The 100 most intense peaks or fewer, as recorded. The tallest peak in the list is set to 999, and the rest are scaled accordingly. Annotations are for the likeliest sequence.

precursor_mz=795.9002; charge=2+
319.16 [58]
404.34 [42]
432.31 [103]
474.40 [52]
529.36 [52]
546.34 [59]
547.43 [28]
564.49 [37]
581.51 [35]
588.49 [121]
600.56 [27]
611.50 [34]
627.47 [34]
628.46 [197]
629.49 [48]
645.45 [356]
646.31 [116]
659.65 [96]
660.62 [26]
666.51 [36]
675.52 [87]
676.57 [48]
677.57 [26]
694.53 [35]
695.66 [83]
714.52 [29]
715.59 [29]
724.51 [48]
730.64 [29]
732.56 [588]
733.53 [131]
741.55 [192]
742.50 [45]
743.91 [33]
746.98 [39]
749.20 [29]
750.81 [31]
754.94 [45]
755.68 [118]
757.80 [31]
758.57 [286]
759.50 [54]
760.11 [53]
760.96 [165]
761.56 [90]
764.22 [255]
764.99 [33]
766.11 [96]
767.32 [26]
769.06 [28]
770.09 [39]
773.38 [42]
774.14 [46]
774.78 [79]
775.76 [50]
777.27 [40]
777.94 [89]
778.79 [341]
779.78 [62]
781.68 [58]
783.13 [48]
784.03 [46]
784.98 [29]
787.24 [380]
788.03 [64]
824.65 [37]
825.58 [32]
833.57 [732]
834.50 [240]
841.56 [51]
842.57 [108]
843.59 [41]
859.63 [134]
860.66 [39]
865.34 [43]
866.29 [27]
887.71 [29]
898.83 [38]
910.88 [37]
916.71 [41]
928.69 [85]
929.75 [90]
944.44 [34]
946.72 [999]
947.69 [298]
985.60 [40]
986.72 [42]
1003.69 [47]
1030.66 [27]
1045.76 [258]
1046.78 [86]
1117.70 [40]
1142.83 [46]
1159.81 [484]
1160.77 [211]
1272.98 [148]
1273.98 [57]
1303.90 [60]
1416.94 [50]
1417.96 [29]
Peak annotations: 946.72 -> y9, 833.57 -> y8, 732.56 -> y7, 1159.81 -> y11, 787.24 -> p-H2O²⁺, 645.45 -> b6, 947.69 -> y9 iso1, 758.57 -> b7, 1045.76 -> y10, 834.50 -> y8 iso1, 1160.77 -> y11 iso1, 628.46 -> b6-NH3, 741.55 -> b7-NH3, 1272.98 -> y12, 859.63 -> b8, 733.53 -> y7 iso1, 588.49 -> y5, 646.31 -> b6 iso1, 842.57 -> b8-NH3, 432.31 -> b4, 675.52 -> y6, 1046.78 -> y10 iso1, 928.69 -> y9-H2O, 1303.90 -> b13, 546.34 -> b5, 1273.98 -> y12 iso1, 759.50 -> b7 iso1, 529.36 -> b5-NH3, 474.40 -> y4, 841.56 -> b8-H2O, 1416.94 -> b14, 676.57 -> y6 iso1, 629.49 -> b6-NH3 iso1, 1003.69 -> b10, 1142.83 -> y11-NH3, 742.50 -> b7-NH3 iso1, 404.34 -> a4, 986.72 -> b10-NH3, 916.71 -> b9, 843.59 -> b8-NH3 iso1, 1117.70 -> b11, 985.60 -> b10-H2O, 860.66 -> b8 iso1, 627.47 -> b6-H2O, 715.59 -> y7-NH3, 714.52 -> y7-H2O, 1417.96 -> b14 iso1, 547.43 -> b5 iso1
Best candidate: M[+15.9949]GNINVLTGSNGEIR
Match confidence: almost certain
Could also be: none found
Mods: oxidation on M1 | Molecular formula: C64H111N21O24S | Mass error: +1.7 ppm | Share of listed intensity explained: 71% | Observed mass: 1589.786 Da | Residues whose order the peaks leave open: M1-N3, G12-E13

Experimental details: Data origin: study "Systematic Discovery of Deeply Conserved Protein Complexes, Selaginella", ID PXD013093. Sample origin: Selaginella moellendorffii. Sample details: run type: fraction series; material: green tissue; extract: native protein extract, size exclusion chromatography; fraction: SEC fraction 26. Protease: trypsin. MS/MS acquired on Orbitrap Fusion Lumos. The fragment scans are low resolution (about ±0.5 m/z).